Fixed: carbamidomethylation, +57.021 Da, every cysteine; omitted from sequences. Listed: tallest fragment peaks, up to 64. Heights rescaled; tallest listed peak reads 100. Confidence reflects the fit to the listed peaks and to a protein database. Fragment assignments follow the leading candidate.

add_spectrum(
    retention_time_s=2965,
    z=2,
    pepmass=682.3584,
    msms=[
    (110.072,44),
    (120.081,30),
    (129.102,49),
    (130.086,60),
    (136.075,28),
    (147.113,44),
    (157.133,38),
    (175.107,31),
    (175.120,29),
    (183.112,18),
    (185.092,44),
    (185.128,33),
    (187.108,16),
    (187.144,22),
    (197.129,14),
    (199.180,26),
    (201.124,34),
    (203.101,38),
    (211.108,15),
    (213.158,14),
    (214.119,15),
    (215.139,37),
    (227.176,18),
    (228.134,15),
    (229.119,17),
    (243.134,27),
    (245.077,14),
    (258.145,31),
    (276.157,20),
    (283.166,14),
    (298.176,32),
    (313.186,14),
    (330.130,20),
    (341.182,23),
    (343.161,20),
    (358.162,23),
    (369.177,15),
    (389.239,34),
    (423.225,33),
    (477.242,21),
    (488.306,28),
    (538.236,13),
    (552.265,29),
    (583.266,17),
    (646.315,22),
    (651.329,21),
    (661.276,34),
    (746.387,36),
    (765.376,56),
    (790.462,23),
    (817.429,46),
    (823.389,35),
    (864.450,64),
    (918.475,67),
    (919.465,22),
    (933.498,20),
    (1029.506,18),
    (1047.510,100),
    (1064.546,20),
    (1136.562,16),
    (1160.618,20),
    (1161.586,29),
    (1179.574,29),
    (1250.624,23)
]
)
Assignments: 147.113 [y1 +K] | 276.157 [y2 +E] | 423.225 [y3 +F] | 552.265 [y4 +E] | 651.329 [y5 +V] | 765.376 [y6 +N] | 864.450 [y7 +V] | 1064.546 [y9 +SL] | 1179.574 [y10 +D] | 1250.624 [y11 +A] | 185.128 [b2 +IA] | 129.102 [y1-H2O] | 130.086 [y1-NH3] | 258.145 [y2-H2O] | 1161.586 [y10-H2O] | 369.177 [b4-H2O] | 157.133 [a2] | 313.186 [internal-VNV] | 343.161 [internal-NVE] | 120.081 [imm(F)]
Interpretation: IADSLVNVEFEK
Estimated probability: 0.99
Close rivals: none in contention
Mods: none
Molecular formula: C61H98N14O21
Protein's organism: Apis mellifera
Order not shown by the fragments: S4-L5

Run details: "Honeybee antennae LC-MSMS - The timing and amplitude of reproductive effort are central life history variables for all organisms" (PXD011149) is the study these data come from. Derived from Apis mellifera. Protease used: trypsin. Measured on Q Exactive.